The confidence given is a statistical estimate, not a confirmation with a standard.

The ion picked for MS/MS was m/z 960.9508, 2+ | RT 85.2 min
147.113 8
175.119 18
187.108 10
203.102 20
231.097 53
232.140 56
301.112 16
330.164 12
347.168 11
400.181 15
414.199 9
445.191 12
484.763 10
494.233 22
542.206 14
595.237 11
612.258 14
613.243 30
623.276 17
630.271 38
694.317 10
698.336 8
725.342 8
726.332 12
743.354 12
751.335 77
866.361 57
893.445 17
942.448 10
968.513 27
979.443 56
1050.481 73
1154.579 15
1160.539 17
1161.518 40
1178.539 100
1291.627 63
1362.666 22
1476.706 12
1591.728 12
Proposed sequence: TEVDNAIQALDGAEFDGR (almost certain, 99%)
Cleavages seen: 16 of 17; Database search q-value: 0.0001; Source protein: RRM domain-containing protein (AXG93_4225s1560, A0A176WTC8); Position in protein: 272-289; Taxon: Marchantia polymorpha; Stretches of unproven order: T1-E2
Annotated peaks:
mz,ion
175.119,y1
203.102,a2
231.097,b2
232.140,y2
301.112,DNA internal
330.164,b3
347.168,y3
400.181,VDNA internal
414.199,DNAI internal
445.191,b4
494.233,y4
542.206,b5-NH3
612.258,b6-H2O
613.243,b6-NH3
623.276,y5
630.271,b6
694.317,y6
725.342,b7-H2O
726.332,b7-NH3
743.354,b7
751.335,y7
866.361,y8
942.448,b9
979.443,y9
1050.481,y10
1160.539,y11-H2O
1161.518,y11-NH3
1178.539,y11
1291.627,y12
1362.666,y13
1476.706,y14
1591.728,y15

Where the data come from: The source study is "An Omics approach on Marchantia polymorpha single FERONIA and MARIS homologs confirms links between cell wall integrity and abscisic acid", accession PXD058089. Organism of origin: Marchantia polymorpha. Recorded for this sample: run type: fraction series; material: thallus with rhizoids; pooled conditions: Tak-1, Tak-2, Mpfer-1, Mpmri-1; extract: strong cation exchange fractionation; fraction: SCX fraction 5. Proteins were cut into peptides with trypsin. Instrument = Q Exactive Plus; fragmentation = HCD.